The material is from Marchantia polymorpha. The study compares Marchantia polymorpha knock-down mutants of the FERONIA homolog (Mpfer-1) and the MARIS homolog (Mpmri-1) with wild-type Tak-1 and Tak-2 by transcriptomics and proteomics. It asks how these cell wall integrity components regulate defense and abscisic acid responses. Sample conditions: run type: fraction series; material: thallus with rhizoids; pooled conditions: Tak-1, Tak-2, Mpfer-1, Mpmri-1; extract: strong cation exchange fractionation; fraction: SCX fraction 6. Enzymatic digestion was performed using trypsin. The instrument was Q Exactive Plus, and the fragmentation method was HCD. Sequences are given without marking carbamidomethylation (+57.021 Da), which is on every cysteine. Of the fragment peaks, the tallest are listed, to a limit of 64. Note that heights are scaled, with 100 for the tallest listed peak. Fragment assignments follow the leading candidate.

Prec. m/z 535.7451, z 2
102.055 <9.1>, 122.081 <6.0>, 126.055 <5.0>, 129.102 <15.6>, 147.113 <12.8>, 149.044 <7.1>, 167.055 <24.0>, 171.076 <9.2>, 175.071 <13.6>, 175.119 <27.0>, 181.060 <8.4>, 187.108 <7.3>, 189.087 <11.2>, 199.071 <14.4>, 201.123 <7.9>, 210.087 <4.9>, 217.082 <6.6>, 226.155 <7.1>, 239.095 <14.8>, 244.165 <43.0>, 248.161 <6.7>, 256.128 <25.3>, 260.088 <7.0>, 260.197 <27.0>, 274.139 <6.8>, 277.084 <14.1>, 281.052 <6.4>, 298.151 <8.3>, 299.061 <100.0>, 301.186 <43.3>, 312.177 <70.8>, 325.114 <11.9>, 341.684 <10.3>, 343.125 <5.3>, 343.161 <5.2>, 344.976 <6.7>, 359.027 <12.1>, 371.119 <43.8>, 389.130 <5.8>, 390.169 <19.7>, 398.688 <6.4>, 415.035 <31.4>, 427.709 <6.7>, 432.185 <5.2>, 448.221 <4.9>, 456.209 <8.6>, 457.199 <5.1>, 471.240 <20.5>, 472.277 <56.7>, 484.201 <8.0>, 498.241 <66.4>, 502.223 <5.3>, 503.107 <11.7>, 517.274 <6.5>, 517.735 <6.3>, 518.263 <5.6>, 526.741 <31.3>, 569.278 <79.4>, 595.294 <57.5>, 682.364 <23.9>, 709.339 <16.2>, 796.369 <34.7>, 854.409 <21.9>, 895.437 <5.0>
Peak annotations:
569.278 → y5
312.177 → y2
498.241 → y4
371.119 → b4-H2O
526.741 → p-H2O²⁺
175.119 → y1
682.364 → y6
854.409 → y8
199.071 → b2-H2O
189.087 → a2
341.684 → y6²⁺
102.055 → a1
484.201 → b5-H2O
260.088 → internal SGD
427.709 → y8²⁺
217.082 → b2
389.130 → b4
Possible sequences: {"ESGDLAGEHR": "very high"}
Calculated mass: 1069.4789 Da
Explained intensity: 36%
Cleavages seen: 6 of 9
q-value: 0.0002
Neutral mass: 1069.476 Da
Stretches of unproven order: E1-S2, G3-D4, G7-E8
Further peaks fit a co-eluting peptide: SSVSNPADHR (2+, m/z 535.26): b2 175.071, b3 274.139, y5 595.294, y6 709.339, y7 796.369, y8 895.437